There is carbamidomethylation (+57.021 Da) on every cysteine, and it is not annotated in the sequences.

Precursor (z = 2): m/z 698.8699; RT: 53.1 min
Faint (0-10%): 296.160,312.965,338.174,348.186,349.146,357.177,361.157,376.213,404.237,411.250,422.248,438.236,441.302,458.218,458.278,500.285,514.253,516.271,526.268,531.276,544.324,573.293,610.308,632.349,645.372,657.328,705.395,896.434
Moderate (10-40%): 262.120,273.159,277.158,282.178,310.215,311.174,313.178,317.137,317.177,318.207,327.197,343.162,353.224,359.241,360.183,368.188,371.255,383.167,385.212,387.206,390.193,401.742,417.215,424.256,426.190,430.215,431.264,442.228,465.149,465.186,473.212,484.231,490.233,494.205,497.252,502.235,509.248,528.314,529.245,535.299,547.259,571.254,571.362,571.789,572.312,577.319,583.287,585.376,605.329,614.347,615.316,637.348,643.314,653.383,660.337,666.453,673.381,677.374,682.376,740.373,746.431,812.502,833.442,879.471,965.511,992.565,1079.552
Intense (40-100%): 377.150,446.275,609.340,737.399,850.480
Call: GIFNDLQYSLAR
Confidence: near certain
Elemental formula: C63H97N17O19 | Calculated mass: 1395.7147 Da | Share of listed intensity explained: 38% | Cleavages seen: 7 of 11 | From protein: Predicted protein (LOC123450467, F2DQ34) | Position in protein: 478-489 | Species: Hordeum vulgare | Observed mass: 1395.725 Da | Residues whose order the peaks leave open: G1-F3, L10-R12
Fragment ions:
343.162  NDL internal
357.177  DLQ internal
359.241  y3
377.150  FND internal
446.275  y4
490.233  IFND internal
529.245  b5-H2O
531.276  y9-H2O²⁺
547.259  b5
609.340  y5
643.314  b6-NH3
660.337  b6
737.399  y6
833.442  y7-NH3
850.480  y7
965.511  y8
1079.552  y9

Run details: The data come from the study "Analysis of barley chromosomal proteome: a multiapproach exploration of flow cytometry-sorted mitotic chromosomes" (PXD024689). The sample was prepared from Hordeum vulgare. Conditions of this sample: strain: Morex. The digest was prepared with trypsin. The experiment used maXis as its mass spectrometer.